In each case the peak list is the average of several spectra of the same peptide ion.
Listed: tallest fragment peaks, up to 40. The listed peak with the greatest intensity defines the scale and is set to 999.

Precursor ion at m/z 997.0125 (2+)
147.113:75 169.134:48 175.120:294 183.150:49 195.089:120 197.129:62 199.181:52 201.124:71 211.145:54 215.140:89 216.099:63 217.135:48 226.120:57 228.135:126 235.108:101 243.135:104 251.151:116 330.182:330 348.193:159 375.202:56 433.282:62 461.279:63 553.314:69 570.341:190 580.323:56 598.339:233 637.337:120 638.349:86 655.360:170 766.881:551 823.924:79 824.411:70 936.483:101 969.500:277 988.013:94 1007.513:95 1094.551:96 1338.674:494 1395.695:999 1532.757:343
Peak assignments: 175.120 -> y(1), 375.202 -> y(3), 637.337 -> y(5), 936.483 -> y(8), 1007.513 -> y(9), 1094.551 -> y(10), 1338.674 -> y(12), 1395.695 -> y(13), 1532.757 -> y(14), 766.881 -> y(14)^2, 235.108 -> b(2), 348.193 -> b(3), 461.279 -> b(4), 598.339 -> b(5), 655.360 -> b(6), 330.182 -> b(3)-H2O, 580.323 -> b(5)-H2O, 433.282 -> a(4), 570.341 -> a(5), 988.013 -> p-H2O^2, 195.089 -> int(HG), 201.124 -> int(SI), 251.151 -> int(IH), 638.349 -> y(5)+i
Possible identities: {"FSIIHGPFSALGEYVAER": "very high"}
Formula: C93H137N23O26 | Calculated mass: 1992.0105 Da | Explained intensity: 79% | Protein match: Ribosomal RNA small subunit methyltransferase H (rsmH, P60390)

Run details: The sample comes from Escherichia coli. Fragmentation | HCD.